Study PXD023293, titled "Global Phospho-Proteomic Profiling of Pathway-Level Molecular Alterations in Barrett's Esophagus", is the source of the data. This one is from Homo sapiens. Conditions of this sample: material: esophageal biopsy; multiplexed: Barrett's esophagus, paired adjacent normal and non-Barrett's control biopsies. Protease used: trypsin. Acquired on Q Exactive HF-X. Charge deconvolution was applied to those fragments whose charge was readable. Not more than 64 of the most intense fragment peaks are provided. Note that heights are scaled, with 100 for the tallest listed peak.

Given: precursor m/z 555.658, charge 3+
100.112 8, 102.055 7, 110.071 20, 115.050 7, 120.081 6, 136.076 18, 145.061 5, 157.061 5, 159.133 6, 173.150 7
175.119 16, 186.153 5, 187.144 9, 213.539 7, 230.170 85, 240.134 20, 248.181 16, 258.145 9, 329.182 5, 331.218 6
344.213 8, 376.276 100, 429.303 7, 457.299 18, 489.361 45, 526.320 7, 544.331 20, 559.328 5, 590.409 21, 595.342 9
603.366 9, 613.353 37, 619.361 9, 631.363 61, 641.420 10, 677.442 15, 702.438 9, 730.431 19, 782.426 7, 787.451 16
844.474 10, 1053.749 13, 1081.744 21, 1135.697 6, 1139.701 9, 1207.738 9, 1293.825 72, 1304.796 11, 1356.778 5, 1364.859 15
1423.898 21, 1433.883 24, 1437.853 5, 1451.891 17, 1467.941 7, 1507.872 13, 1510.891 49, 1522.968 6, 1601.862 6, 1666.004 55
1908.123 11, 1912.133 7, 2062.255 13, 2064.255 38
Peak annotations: 230.170 cleaved tag; 240.134 int. GLS-H2O; 258.145 int. GLS; 344.213 b2; 376.276 y1; 429.303 a3; 457.299 b3; 489.361 y2; 526.320 b4-H2O; 544.331 b4; 590.409 y3; 603.366 a5; 613.353 b5-H2O; 631.363 b5; 677.442 y4; 702.438 a6; 730.431 b6; 787.451 b7; 844.474 b8
Plausible peptides:
1. [TMT6plex]-GGLSSVGGGSSTIK[TMT6plex]	0.99
Modified residues: a TMT 6/10/11-plex tag on the N-terminus and a TMT 6/10/11-plex tag on K14
Intensity explained: 45%
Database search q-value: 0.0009
Measured neutral mass: 1663.952 Da
Cleavage: one end was not made by the enzyme